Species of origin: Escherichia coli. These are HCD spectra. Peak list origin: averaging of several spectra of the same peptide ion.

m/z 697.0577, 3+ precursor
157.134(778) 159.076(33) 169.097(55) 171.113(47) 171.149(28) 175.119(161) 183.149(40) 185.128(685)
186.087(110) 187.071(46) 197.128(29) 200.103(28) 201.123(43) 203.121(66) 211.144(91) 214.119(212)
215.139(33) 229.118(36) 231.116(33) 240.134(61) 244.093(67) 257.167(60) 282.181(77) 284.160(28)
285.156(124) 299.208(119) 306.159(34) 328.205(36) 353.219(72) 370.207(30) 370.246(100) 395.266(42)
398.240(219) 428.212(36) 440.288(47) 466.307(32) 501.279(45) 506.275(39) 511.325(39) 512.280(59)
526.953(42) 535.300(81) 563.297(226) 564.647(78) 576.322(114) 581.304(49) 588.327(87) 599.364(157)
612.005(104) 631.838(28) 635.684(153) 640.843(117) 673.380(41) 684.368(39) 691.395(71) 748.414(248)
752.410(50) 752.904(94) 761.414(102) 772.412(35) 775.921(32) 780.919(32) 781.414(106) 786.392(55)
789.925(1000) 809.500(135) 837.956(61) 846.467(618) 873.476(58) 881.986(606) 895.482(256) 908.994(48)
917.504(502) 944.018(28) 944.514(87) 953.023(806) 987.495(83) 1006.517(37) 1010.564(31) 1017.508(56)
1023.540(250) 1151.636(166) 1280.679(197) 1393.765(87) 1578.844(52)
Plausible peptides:
1) ALAAALGQIEKQFGKGSIMR [99%]
Modified residues: none | Elemental formula: C92H157N27O26S | Backbone bonds with an ion: 17 of 19 | From protein: Protein RecA (recA, P0A7G6) | Residues: 10-29 | Residues whose order the peaks leave open: A1-L2, S17-I18
Assignments: [(157.13, "a2"), (171.11, "internal LG"), (175.12, "y1"), (185.13, "b2"), (186.09, "internal GQ"), (201.12, "internal SI"), (214.12, "internal AAA"), (306.16, "y2"), (370.21, "internal ALGQ"), (370.25, "a5"), (398.24, "b5"), (428.21, "internal GQIE"), (506.28, "y4"), (511.33, "b6"), (563.30, "y5"), (576.32, "y10++"), (612.01, "y17+++"), (631.84, "y11-H2O++"), (635.68, "y18+++"), (640.84, "y11++"), (673.38, "y6-H2O"), (691.40, "y6"), (748.41, "y7"), (752.41, "y13-H2O++"), (752.90, "y13-NH3++"), (761.41, "y13++"), (780.92, "y14-H2O++"), (781.41, "y14-NH3++"), (789.93, "y14++"), (837.96, "y15-NH3++"), (846.47, "y15++"), (873.48, "y16-NH3++"), (881.99, "y16++"), (895.48, "y8"), (908.99, "y17-NH3++"), (917.50, "y17++"), (944.02, "y18-H2O++"), (944.51, "y18-NH3++"), (953.02, "y18++"), (1006.52, "y9-NH3"), (1023.54, "y9"), (1151.64, "y10"), (1280.68, "y11"), (1393.77, "y12"), (1578.84, "y14")]